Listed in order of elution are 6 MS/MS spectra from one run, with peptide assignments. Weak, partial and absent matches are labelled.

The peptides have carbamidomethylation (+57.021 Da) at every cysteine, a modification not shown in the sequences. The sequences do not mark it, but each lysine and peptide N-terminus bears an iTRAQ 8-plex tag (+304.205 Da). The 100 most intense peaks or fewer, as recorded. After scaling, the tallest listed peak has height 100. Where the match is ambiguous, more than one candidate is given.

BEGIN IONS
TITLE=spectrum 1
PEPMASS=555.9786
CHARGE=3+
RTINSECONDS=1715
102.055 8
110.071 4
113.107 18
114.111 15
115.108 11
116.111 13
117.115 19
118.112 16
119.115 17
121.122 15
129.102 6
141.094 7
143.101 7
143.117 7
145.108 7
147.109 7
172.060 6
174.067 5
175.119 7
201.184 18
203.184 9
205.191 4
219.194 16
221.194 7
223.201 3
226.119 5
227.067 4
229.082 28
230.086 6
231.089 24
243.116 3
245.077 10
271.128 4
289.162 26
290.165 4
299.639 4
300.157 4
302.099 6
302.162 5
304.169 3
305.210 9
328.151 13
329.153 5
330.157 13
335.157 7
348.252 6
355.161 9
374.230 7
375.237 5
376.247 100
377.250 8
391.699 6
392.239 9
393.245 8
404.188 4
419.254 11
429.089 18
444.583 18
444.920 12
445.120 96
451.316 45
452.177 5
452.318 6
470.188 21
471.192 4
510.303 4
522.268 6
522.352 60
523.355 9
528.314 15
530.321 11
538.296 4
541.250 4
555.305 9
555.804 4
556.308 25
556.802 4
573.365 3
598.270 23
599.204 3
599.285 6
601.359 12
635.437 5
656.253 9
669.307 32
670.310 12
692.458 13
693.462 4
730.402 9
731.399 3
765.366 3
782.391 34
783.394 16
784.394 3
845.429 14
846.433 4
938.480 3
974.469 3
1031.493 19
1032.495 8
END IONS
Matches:
1. APGAEDEGLAK	98%
Elemental formula: C58[13C]14H120N18[15N]2O24; Monoisotopic mass: 1664.9195 Da; Bonds covered: 9 of 10; Order not shown by the fragments: P2-G3
Assigned peaks:
102.055 imm(E)
113.107 reporter ion
114.111 reporter ion
115.108 reporter ion
116.111 reporter ion
117.115 reporter ion
118.112 reporter ion
119.115 reporter ion
121.122 reporter ion
226.119 int(PGA)
300.157 int(EGL)
302.099 int(DEG)
305.210 intact tag
348.252 a1
355.161 int(PGAE)
376.247 b1
377.250 b1 isotope
451.316 y1
452.318 y1 isotope
470.188 int(PGAED)
471.192 int(PGAED) isotope
522.352 y2
523.355 y2 isotope
530.321 b3
573.365 a4
601.359 b4
635.437 y3
692.458 y4
693.462 y4 isotope
730.402 b5
731.399 b5 isotope
845.429 b6
846.433 b6 isotope
974.469 b7
1031.493 b8
1032.495 b8 isotope

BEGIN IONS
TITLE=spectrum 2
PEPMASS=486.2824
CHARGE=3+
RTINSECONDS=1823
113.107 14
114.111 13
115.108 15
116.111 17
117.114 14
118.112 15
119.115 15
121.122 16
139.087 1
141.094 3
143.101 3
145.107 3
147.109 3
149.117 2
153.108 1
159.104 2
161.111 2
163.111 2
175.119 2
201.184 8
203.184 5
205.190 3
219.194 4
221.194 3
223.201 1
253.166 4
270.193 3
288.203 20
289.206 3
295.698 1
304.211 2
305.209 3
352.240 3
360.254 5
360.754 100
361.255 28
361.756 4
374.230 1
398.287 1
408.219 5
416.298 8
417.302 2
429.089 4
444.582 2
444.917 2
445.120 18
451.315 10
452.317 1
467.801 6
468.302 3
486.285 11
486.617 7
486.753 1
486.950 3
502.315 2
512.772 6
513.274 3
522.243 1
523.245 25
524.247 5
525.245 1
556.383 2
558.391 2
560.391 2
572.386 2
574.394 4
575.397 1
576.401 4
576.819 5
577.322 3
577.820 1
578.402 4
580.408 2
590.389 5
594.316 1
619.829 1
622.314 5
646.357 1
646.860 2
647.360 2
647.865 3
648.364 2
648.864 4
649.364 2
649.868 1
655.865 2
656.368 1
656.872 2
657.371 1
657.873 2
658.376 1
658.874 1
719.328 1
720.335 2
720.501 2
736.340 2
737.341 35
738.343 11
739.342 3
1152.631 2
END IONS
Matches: none found

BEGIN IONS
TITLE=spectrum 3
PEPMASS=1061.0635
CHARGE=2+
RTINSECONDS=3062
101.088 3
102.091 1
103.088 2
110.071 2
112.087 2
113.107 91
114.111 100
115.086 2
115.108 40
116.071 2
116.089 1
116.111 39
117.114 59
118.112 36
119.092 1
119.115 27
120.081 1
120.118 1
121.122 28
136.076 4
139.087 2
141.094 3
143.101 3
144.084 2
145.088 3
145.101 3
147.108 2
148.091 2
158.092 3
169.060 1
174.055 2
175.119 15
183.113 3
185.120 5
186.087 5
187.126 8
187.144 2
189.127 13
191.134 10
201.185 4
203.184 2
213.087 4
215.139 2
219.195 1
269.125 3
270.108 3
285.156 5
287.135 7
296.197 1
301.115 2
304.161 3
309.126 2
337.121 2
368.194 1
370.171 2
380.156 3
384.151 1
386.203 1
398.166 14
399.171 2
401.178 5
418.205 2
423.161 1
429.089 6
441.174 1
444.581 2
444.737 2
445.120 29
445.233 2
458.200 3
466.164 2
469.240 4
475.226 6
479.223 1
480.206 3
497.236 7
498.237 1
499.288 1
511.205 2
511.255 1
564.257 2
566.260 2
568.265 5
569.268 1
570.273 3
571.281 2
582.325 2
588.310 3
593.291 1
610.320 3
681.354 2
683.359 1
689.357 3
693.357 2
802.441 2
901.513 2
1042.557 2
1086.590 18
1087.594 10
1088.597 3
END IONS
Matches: none found

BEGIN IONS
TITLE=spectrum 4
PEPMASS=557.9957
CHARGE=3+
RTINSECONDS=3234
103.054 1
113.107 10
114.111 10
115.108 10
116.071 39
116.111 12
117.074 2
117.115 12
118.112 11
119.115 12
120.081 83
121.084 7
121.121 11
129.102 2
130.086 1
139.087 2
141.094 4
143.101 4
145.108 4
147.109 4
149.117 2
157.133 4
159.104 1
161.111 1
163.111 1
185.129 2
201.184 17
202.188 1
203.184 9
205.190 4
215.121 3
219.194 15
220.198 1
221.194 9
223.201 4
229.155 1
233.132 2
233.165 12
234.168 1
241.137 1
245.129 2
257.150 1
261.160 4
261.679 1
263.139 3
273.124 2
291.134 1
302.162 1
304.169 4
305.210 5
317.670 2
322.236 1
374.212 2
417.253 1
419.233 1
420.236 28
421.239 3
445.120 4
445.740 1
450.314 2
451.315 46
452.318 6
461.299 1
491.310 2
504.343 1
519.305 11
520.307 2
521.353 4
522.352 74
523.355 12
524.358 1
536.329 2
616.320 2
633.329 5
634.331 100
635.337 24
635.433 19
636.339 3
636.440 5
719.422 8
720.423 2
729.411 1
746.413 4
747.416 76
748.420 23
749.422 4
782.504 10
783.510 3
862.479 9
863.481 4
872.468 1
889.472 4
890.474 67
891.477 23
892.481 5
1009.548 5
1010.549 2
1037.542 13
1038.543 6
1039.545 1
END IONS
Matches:
1. TVAGRLHVEVMR	60%
2. QRQSRMEK via the M+1 peak	5%
The evidence is split between these peptides.
Assigned peaks (top candidate):
113.107 reporter ion
114.111 reporter ion
115.108 reporter ion
116.111 reporter ion
117.115 reporter ion
118.112 reporter ion
119.115 reporter ion
121.121 reporter ion
305.210 intact tag
616.320 y5-17
633.329 y5

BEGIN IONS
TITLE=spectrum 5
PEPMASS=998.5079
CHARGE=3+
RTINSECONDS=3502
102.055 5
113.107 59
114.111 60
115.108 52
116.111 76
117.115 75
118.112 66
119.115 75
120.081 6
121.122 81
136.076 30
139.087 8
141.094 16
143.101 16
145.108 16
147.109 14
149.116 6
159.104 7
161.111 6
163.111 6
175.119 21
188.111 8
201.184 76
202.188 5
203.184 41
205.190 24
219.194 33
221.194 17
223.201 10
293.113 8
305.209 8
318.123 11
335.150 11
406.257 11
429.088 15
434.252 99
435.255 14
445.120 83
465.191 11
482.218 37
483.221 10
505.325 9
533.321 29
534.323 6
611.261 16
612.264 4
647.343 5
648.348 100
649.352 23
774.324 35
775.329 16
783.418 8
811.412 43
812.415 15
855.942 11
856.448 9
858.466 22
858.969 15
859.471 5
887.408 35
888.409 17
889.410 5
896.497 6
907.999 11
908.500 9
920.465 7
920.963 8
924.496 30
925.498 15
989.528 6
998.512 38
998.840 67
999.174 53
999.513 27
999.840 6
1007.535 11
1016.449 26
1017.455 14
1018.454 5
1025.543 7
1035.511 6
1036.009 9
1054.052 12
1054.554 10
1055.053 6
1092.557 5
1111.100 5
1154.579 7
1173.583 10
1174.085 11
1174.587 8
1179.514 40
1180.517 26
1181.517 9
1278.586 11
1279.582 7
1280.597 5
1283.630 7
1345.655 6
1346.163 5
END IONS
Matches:
1. EVDYLTEEKVYEIYEFCR	99%
Elemental formula: C122[13C]14H205N29[15N]2O42S; Monoisotopic mass: 2992.4989 Da; Bonds covered: 17 of 17; Order not shown by the fragments: none
Assigned peaks:
102.055 imm(E)
113.107 reporter ion
114.111 reporter ion
115.108 reporter ion
116.111 reporter ion
117.115 reporter ion
118.112 reporter ion
119.115 reporter ion
121.122 reporter ion
136.076 imm(Y)
175.119 y1
293.113 int(YE)
305.209 intact tag
318.123 y2-17
335.150 y2
406.257 a1
434.252 b1
435.255 b1 isotope
465.191 y3-17
482.218 y3
483.221 y3 isotope
505.325 a2
533.321 b2
534.323 b2 isotope
611.261 y4
612.264 y4 isotope
648.348 b3
649.352 b3 isotope
774.324 y5
775.329 y5 isotope
783.418 a4
811.412 b4
812.415 b4 isotope
855.942 y10^2+
856.448 y10^2+ isotope
858.466 b9^2+
858.969 b9^2+ isotope
859.471 b9^2+ 2nd isotope
887.408 y6
888.409 y6 isotope
889.410 y6 2nd isotope
896.497 a5
907.999 b10^2+
908.500 b10^2+ isotope
920.465 y11^2+
920.963 y11^2+ isotope
924.496 b5
925.498 b5 isotope
989.528 b11^2+
998.512 parent^3+
998.840 parent^3+ isotope
999.174 parent^3+ 2nd isotope
999.513 parent^3+ 3rd isotope
1007.535 b6-18
1016.449 y7
1017.455 y7 isotope
1018.454 y7 2nd isotope
1025.543 b6
1035.511 y13^2+
1036.009 y13^2+ isotope
1054.052 b12^2+
1054.554 b12^2+ isotope
1055.053 b12^2+ 2nd isotope
1154.579 b7
1173.583 y15^2+
1174.085 y15^2+ isotope
1174.587 y15^2+ 2nd isotope
1179.514 y8
1180.517 y8 isotope
1181.517 y8 2nd isotope
1278.586 y9
1279.582 y9 isotope
1280.597 y9 2nd isotope
1283.630 b8

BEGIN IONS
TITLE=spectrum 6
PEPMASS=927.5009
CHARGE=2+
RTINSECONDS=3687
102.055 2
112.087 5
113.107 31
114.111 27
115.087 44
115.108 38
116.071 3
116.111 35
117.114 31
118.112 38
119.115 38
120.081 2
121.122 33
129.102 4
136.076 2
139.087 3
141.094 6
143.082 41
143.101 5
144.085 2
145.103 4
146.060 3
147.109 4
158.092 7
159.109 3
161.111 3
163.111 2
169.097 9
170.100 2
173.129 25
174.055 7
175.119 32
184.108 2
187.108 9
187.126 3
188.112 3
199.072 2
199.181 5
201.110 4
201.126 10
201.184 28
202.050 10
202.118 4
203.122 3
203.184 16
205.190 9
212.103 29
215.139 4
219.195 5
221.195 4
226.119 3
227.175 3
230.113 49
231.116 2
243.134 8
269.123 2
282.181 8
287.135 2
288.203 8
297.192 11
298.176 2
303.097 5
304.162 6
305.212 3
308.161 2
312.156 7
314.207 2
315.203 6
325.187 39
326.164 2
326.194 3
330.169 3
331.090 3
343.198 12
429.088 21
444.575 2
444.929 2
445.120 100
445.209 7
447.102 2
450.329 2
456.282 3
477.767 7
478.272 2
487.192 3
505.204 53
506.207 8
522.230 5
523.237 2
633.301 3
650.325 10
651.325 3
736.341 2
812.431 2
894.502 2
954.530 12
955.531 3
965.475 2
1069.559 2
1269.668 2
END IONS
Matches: unknown

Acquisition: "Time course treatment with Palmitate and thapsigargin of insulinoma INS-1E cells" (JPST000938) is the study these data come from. The specimen is from Rattus rattus. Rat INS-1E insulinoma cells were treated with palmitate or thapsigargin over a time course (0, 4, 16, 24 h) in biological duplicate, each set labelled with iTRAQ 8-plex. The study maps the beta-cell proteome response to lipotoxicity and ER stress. Conditions of this sample: material: INS-1E insulinoma cells; strain: INS-1E. Digest: trypsin. The instrument was LTQ Orbitrap Velos, and the fragmentation method was HCD.